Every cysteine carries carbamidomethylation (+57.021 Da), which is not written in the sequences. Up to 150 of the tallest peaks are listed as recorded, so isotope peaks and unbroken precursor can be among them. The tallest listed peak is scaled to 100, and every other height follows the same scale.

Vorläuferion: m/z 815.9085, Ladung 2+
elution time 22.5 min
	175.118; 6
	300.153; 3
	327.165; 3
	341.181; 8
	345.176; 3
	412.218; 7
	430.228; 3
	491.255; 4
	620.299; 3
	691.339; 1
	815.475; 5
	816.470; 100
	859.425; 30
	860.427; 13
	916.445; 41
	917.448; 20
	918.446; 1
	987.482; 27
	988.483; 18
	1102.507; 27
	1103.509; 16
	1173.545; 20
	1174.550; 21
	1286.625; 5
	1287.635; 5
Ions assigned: y1 +R = 175.118; y4 +SQT = 491.255; y5 +E = 620.299; y6 +A = 691.339; y8 +PA = 859.425; y9 +G = 916.445; y10 +A = 987.482; y11 +D = 1102.507; y12 +A = 1173.545; y13 +L = 1286.625; b4 = 345.176; b4-18 = 327.165; int LAD = 300.153; y8 isotope = 860.427; y9 isotope = 917.448; y9 2nd isotope = 918.446; y10 isotope = 988.483; y11 isotope = 1103.509; y12 isotope = 1174.550; y13 isotope = 1287.635
Proposed peptides:
#1 VSGTLADAGPAAESQTR	0.99
Modified residues: none | Calculated mass: 1629.7958 Da | Error: +4.1 ppm | Share of listed intensity explained: 68% | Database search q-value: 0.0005

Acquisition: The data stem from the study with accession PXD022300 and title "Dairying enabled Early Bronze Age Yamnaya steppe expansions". Cleavage enzyme: trypsin. Spectra from Q Exactive HF.